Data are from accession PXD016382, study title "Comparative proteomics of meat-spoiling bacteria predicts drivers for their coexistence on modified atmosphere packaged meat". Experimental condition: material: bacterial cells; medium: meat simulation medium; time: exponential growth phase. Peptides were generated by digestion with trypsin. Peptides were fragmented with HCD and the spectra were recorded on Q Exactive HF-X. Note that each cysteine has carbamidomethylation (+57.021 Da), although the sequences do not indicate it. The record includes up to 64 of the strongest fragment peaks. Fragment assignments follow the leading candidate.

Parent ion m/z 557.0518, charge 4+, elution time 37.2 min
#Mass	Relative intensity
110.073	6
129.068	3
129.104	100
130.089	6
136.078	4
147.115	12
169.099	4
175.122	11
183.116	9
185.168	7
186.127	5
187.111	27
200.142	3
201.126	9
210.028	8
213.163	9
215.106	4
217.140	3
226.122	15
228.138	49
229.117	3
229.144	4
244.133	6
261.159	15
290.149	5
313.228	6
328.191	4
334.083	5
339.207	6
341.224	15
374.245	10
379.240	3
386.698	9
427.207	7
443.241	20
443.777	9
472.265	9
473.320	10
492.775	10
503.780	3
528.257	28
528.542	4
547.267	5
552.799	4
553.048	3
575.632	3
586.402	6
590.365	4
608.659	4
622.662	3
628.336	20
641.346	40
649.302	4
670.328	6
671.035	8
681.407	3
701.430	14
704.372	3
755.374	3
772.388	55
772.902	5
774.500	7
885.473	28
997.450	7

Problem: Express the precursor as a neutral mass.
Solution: It comes to 2224.178 Da, via (m/z − 1.00728) × 4.

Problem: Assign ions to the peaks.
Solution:
ion	m/z
imm. H	110.073
y1-H2O	129.104
y1-NH3	130.089
imm. Y	136.078
y1	147.115
a2	187.111
b2	215.106
y2-NH3	244.133
y2	261.159
internal DIV	328.191
internal PQI	339.207
y3	374.245
y8^2	443.777
y4	473.320
y9-NH3^2	492.775
b14^3	547.267
p-NH3^4	552.799
p-NH3^4+i	553.048
y5	586.402
y16^3	628.336
b11^2	670.328
y17^3	671.035
b6	681.407
y6	701.430
y12^2	704.372
y13^2	772.902

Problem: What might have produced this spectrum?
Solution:
- DVKPQIHENYDGKDIVLNK, high
Likely also present: GAVLMITHDR [z=2] - b2 129.068, y1 175.122, b3 228.138, y2 290.149, b4 341.224, b5 472.265, y4 528.257, y5 641.346, y6 772.388, y7 885.473